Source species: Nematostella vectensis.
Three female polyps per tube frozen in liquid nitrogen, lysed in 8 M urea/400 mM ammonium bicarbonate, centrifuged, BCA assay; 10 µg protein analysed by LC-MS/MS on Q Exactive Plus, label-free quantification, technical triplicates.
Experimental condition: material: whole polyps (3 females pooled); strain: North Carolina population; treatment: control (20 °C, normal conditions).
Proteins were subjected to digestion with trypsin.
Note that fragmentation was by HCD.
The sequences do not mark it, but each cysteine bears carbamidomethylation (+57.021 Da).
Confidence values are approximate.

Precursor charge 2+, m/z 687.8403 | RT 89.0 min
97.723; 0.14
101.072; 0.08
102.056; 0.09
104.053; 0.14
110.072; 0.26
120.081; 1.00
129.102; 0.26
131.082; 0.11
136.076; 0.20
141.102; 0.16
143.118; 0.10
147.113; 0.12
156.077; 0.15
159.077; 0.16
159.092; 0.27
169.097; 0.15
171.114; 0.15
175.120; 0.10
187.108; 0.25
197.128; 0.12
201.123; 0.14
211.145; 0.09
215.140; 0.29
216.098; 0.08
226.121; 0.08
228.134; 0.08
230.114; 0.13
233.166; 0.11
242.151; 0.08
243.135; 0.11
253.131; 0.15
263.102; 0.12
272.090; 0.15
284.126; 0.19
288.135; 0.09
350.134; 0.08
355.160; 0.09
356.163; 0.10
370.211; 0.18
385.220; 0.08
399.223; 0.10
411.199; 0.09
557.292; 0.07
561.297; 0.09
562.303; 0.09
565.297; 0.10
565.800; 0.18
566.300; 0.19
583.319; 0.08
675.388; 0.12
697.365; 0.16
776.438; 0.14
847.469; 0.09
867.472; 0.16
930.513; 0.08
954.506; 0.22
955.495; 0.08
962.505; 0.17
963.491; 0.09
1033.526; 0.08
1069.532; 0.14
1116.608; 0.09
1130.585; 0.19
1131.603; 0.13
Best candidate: GTFDSGLNGGVHLT (99%)
Modifications: none
Molecular formula: C59H91N17O21
Share of listed intensity explained: 32%
Backbone bonds with an ion: 7 of 13
Source protein: Succinate--CoA ligase [GDP-forming] subunit beta, mitochondrial (NEMVEDRAFT_v1g163681, A7RX31)
Residues: 98-111
Taxon: Nematostella vectensis
Residues the ladder does not order: G1-T2, G6-L7, G9-V11, H12-T14
Ion assignments:
mz,ion
370.21,y3
583.32,y6
697.37,y7
867.47,y9
954.51,y10
1069.53,y11
159.08,b2
102.06,y1-18
215.14,y2-18
288.14,b3-18
131.08,a2
350.13,internal FDS
110.07,immonium H
120.08,immonium F